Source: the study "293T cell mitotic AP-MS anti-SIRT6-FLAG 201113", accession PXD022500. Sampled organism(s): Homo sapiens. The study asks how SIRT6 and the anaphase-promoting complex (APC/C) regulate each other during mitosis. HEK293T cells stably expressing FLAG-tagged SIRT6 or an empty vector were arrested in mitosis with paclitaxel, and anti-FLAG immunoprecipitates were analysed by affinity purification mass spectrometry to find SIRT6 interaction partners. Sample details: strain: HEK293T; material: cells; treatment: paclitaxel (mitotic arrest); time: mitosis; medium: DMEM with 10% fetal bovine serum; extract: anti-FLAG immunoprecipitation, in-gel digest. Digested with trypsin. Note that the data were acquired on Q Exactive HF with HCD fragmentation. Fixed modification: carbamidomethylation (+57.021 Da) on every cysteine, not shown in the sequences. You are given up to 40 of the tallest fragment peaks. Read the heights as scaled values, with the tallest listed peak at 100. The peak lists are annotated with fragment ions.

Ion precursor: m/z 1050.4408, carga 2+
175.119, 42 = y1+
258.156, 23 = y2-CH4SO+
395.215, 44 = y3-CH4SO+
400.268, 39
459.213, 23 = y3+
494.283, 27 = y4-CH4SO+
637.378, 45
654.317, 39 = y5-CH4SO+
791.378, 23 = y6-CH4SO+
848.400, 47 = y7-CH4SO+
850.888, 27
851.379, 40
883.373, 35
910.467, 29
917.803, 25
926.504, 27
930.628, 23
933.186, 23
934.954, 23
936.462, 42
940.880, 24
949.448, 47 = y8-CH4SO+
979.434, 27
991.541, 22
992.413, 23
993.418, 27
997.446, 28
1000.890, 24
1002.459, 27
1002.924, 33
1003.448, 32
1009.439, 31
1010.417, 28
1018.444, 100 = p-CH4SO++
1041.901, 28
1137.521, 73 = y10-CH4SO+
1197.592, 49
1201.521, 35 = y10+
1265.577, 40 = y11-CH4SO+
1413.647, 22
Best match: YGDGGSSFQSTTGHCVHM(ox)R [0.60]
Observed mass: 2098.867 Da